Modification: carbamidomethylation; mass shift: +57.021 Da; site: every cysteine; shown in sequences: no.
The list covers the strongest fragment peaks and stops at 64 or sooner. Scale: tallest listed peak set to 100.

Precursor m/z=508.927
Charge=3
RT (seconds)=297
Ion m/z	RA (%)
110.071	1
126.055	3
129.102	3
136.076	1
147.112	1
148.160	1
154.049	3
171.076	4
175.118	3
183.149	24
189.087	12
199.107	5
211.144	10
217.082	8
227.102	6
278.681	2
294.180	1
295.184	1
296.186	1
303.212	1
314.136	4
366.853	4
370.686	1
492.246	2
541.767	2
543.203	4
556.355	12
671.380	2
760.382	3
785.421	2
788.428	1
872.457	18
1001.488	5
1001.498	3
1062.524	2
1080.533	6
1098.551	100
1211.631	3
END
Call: SEPIPESNDGPVKR
Estimated probability: 99%
Lower-ranked matches: none found
Modified residues: none
Formula: C64H105N19O24
Explained intensity: 86%
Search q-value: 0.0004
Observed mass: 1523.759 Da
Order not fixed by the main ion series: S1-E2, G10-V12
Identified fragments:
- y1, 175.12
- y2, 303.21
- y5, 556.36
- y5^2, 278.68
- y6, 671.38
- y7, 785.42
- y8, 872.46
- y9, 1001.50
- y10, 1098.55
- y11, 1211.63
- b2, 217.08
- b3, 314.14
- y9-H2O^2, 492.25
- y10-H2O, 1080.53
- a2, 189.09
- int PI-CO, 183.15
- int EP-CO, 199.11
- int PI, 211.14
- int EP, 227.10
- int PESND, 543.20

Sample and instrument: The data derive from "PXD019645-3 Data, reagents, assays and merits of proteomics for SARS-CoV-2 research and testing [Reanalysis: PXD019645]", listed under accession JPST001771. Cell lysates digested, peptides fractionated into many fractions (possibly stable isotope labelled), analysed by LC-MS/MS on an Orbitrap Fusion Lumos; reanalysed with MaxQuant. Digest: trypsin. Tandem mass spectra were obtained on Orbitrap Fusion Lumos.